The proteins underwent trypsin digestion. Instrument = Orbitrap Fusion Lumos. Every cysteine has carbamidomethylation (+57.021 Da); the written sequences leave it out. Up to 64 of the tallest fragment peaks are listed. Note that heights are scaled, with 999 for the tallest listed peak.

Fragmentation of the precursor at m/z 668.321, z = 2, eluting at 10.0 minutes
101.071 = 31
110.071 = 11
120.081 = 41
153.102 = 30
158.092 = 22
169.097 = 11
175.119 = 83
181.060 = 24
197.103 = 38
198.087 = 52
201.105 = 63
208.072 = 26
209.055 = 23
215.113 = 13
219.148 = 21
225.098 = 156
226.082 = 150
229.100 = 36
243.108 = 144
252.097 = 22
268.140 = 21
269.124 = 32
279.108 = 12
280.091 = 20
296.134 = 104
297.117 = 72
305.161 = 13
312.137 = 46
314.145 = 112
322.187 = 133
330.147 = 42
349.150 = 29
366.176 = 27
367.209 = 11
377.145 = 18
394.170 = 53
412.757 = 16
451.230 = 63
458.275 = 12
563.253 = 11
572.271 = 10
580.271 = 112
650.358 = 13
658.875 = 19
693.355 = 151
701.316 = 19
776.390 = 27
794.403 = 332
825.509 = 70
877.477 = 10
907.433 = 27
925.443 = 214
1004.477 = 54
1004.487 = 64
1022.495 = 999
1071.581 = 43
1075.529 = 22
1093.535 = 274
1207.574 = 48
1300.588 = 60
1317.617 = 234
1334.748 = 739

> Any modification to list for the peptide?
Negative.

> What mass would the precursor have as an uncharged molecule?
By the relation M = (m/z − 1.00728) × 2, M is 1334.627 Da.

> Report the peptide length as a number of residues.
Peptide length = 11 residues.

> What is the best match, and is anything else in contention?
QNAPMTLEEFR
Confidence: almost certain, 99%

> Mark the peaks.
101.071 [a1], 120.081 [immonium F], 158.092 [y1-NH3], 169.097 [internal AP], 175.119 [y1], 201.105 [internal PM-CO], 215.113 [a2], 225.098 [b2-H2O], 226.082 [b2-NH3], 229.100 [internal PM], 243.108 [b2], 296.134 [b3-H2O], 297.117 [b3-NH3], 305.161 [y2-NH3], 312.137 [internal PMT-H2O], 314.145 [b3], 322.187 [y2], 330.147 [internal PMT], 394.170 [b4-NH3], 451.230 [y3], 572.271 [internal PMTLE], 580.271 [y4], 693.355 [y5], 701.316 [internal PMTLEE], 776.390 [y6-H2O], 794.403 [y6], 907.433 [y7-H2O], 925.443 [y7], 1004.487 [y8-H2O], 1022.495 [y8], 1075.529 [y9-H2O], 1093.535 [y9], 1207.574 [y10]

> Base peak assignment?
That peak, m/z 1022.495, is y8: the last 8 residues (PMTLEEFR), charge 1+.

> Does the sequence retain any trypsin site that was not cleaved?
There are none.